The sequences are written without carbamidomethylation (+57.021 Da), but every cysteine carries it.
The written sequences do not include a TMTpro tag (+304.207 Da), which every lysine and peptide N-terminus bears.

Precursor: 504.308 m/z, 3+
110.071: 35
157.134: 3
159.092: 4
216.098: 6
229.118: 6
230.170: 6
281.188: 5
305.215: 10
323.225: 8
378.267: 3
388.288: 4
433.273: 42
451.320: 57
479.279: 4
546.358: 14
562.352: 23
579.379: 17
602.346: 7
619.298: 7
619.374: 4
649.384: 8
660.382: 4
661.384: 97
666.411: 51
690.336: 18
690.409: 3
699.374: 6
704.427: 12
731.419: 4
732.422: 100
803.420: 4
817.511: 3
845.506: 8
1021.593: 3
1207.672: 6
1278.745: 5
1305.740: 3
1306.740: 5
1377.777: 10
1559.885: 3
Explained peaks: {"451.320": "y1 +K", "579.379": "y2 +Q", "666.411": "y3 +S", "433.273": "b1 +Q", "546.358": "b2 +L", "661.384": "b3 +D", "732.422": "b4 +A", "845.506": "b5 +I", "562.352": "y2-NH3", "649.384": "y3-NH3", "704.427": "a4", "817.511": "a5", "216.098": "SQ internal", "229.118": "LD internal", "305.215": "intact tag"}
Proposed peptide: QLDAISQK
Reliability: secure
Modified residues: only the fixed ones
Calculated monoisotopic mass: 1509.9012 Da
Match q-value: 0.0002
Order taken from the database: none

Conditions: The sample material stems from Rattus norvegicus. Conditions of this sample: material: hippocampus; time: young adult (8 weeks old at start); tmt mix: ethanol gavage and water gavage rats; fraction: 5. Enzyme: trypsin. Note that the instrument was Q Exactive HF.